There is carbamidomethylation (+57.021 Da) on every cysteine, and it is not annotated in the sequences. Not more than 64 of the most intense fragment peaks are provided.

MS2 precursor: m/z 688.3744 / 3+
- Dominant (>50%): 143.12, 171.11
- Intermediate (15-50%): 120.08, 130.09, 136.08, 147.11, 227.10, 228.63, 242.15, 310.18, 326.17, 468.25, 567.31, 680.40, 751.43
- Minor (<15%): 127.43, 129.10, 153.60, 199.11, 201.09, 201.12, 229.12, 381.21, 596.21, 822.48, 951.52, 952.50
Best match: GIAPEVLFDAVEAALVSAYK
Probability correct: 99%
Elemental formula: C96H151N21O29
Backbone bonds with an ion: 11 of 19
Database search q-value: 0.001
Residues whose order the peaks leave open: G1-I2, P4-E5, F8-V11, A14-S17
What each peak is: 120.08: F immonium, 129.10: y1-H2O, 130.09: y1-NH3, 136.08: Y immonium, 143.12: a2, 147.11: y1, 171.11: b2, 199.11: PE-CO internal, 201.09: EA internal, 201.12: EV-CO internal, 227.10: PE internal, 229.12: EV internal, 242.15: b3, 310.18: y2, 326.17: PEV internal, 381.21: y3, 468.25: b5, 567.31: b6, 680.40: b7, 751.43: y7, 822.48: y8, 951.52: y9

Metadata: Enzyme used for proteolysis: trypsin. The spectra come from Q Exactive HF, and fragmentation was by HCD.